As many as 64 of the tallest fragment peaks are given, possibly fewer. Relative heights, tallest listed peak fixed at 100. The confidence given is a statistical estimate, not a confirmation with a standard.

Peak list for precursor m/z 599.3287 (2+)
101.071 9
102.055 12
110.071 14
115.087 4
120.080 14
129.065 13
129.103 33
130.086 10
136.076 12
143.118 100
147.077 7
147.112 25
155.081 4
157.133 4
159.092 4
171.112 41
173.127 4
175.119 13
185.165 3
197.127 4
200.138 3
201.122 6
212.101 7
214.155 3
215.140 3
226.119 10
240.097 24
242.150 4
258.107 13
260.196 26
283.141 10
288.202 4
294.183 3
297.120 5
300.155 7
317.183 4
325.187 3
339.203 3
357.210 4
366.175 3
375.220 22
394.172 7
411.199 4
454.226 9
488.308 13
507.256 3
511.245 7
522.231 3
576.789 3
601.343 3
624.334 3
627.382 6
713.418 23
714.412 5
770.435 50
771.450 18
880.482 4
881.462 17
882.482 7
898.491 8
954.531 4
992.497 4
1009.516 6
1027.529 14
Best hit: GIEQGPQIDLK, probability 99%
Molecular formula: C52H88N14O18 | Precursor error: +2.3 ppm | Intensity explained: 69% | Cleavages seen: 8 of 10 | Measured neutral mass: 1196.643 Da
Explained peaks:
imm Q 101.071
imm E 102.055
y1-H2O 129.103
y1-NH3 130.086
a2 143.118
y1 147.112
internal GP 155.081
b2 171.112
internal QI-CO 214.155
internal PQ 226.119
internal EQ-H2O 240.097
internal QI 242.150
internal EQ 258.107
y2 260.196
b3 300.155
internal PQI 339.203
y6^2 357.210
y3 375.220
internal QGPQ 411.199
internal PQID 454.226
y4 488.308
y6 713.418
y7 770.435
y8-H2O 880.482
y8-NH3 881.462
y8 898.491
y9-H2O 1009.516
y9 1027.529

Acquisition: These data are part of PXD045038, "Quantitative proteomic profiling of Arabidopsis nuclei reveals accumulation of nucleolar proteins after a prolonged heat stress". Species of origin: Arabidopsis thaliana. Sample conditions: strain: Col-0; material: seedling nuclei; time: 15-day-old seedlings; medium: MS medium with 1% sucrose; extract: nuclear protein extract. Digestion of the proteins employed trypsin. The data come from Q Exactive Plus.